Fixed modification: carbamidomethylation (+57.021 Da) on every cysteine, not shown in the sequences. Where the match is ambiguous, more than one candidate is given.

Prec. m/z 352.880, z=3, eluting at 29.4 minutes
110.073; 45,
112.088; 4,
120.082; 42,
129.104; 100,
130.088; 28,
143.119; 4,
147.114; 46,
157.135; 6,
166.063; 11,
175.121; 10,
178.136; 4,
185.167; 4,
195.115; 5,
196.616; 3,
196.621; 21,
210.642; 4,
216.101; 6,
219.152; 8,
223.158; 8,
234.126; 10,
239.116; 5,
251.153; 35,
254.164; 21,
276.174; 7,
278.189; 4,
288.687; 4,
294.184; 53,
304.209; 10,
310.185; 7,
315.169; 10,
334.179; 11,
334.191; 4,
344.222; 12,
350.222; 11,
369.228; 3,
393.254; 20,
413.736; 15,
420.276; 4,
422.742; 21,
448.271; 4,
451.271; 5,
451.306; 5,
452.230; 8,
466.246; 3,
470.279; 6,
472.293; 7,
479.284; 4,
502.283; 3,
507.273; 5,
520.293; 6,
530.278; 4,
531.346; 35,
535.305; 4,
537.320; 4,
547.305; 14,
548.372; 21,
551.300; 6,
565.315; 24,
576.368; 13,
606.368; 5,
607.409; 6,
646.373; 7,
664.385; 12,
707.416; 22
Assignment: VLHTNVVFK, 0.99
Mods: none
Source protein: Neurogenic locus notch homolog protein 1 (NOTCH1, P46531)
Organism: Homo sapiens
Neutral mass: 1055.618 Da
Residues the ladder does not order: none
Marked peaks: {"147.11": "y1", "294.18": "y2", "393.25": "y3", "606.37": "y5", "707.42": "y6", "422.74": "y7(2+)", "479.28": "y8(2+)", "350.22": "b3", "451.27": "b4", "565.32": "b5", "664.39": "b6", "129.10": "y1-18", "130.09": "y1-17", "276.17": "y2-18", "413.74": "y7-18(2+)", "470.28": "y8-18(2+)", "547.31": "b5-18", "646.37": "b6-18", "185.17": "a2", "537.32": "a5", "216.10": "internal TN", "223.16": "internal LH-28", "239.12": "internal HT", "251.15": "internal LH", "315.17": "internal TNV", "452.23": "internal HTNV", "466.25": "internal LHTN", "110.07": "immonium H", "120.08": "immonium F"}

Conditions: The origin of the sample is Homo sapiens. enzyme=trypsin. Fragmentation method: HCD.